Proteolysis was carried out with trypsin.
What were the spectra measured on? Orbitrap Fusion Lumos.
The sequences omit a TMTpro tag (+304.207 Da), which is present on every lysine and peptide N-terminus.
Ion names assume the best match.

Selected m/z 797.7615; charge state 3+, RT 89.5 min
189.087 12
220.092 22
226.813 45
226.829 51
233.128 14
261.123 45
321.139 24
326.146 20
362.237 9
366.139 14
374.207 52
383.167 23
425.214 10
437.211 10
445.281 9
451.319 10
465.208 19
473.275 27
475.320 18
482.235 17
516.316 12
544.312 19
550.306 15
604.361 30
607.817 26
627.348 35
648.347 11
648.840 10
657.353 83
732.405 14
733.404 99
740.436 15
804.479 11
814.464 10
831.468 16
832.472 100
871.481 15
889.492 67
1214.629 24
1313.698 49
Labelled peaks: y2 (220.092), y3 (321.139), b1 (362.237), b2 (475.320), b3 (604.361), b4 (733.404), b5 (832.472), b6 (889.492), b9 (1214.629), b10 (1313.698), b5-H2O (814.464), b6-H2O (871.481), a5 (804.479), internal TS (189.087), internal PY-CO (233.128), internal PY (261.123), internal PNN (326.146), internal PYI (374.207), internal GPNN (383.167), internal PNNV (425.214), internal VPYI (473.275), internal PYIVA (544.312)
Interpretation: GIEEVGPNNVPYIVATITSN
Certainty: 99%
PTMs: only the fixed ones | Monoisotopic mass: 2390.2654 Da | Intensity explained: 63% | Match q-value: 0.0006 | Precursor neutral mass: 2390.263 Da | Peptide ends: one end was not made by the enzyme | Order not fixed by the main ion series: P7-N9, P11-I17, S19-N20